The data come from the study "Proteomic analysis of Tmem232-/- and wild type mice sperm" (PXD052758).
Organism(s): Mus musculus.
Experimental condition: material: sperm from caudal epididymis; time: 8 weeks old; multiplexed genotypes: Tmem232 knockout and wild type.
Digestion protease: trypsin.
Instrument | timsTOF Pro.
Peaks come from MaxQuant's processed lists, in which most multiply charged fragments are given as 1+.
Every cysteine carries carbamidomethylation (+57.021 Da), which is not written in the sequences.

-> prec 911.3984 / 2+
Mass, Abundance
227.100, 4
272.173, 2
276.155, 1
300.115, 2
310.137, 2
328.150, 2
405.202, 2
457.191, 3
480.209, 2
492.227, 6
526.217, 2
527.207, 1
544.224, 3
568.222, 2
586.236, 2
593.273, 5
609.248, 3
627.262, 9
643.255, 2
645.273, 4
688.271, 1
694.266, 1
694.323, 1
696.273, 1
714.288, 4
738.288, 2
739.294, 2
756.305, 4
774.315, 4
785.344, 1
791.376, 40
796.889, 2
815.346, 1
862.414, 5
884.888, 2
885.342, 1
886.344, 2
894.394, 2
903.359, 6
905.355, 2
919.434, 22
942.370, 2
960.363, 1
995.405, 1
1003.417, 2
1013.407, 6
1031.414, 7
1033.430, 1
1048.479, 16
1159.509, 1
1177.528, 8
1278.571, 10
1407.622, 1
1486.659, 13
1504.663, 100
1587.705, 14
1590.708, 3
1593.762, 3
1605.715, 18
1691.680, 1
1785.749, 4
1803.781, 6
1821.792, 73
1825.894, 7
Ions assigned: 276.155 is y2, 405.202 is y3, 492.227 is y4, 593.273 is y5, 694.323 is y6, 791.376 is y7, 862.414 is y8, 919.434 is y9, 1048.479 is y10, 1177.528 is y11, 1278.571 is y12, 1407.622 is y13, 1504.663 is y14, 1605.715 is y15, 544.224 is b5, 645.273 is b6, 774.315 is b7, 903.359 is b8, 1031.414 is b10, 1159.509 is y11-H2O, 1486.659 is y14-H2O, 1587.705 is y15-H2O, 300.115 is b3-H2O, 526.217 is b5-H2O, 627.262 is b6-H2O, 756.305 is b7-H2O, 885.342 is b8-H2O, 942.370 is b9-H2O, 1013.407 is b10-H2O, 1003.417 is a10, 1821.792 is precursor, 227.100 is PE internal, 310.137 is TPE-H2O internal, 328.150 is TPE internal, 457.191 is PETE internal, 586.236 is PETEE internal, 643.255 is PETEEG internal
Candidate sequences: {"ESTPETEEGAPTTSEEK": 0.99}
Molecular formula: C73H116N18O36; Calculated monoisotopic mass: 1820.7800 Da; Precursor mass error: +1.3 ppm; Explained intensity: 87%; Organism: Mus musculus; Observed mass: 1820.782 Da; Order taken from the database: E1-S2, E16-K17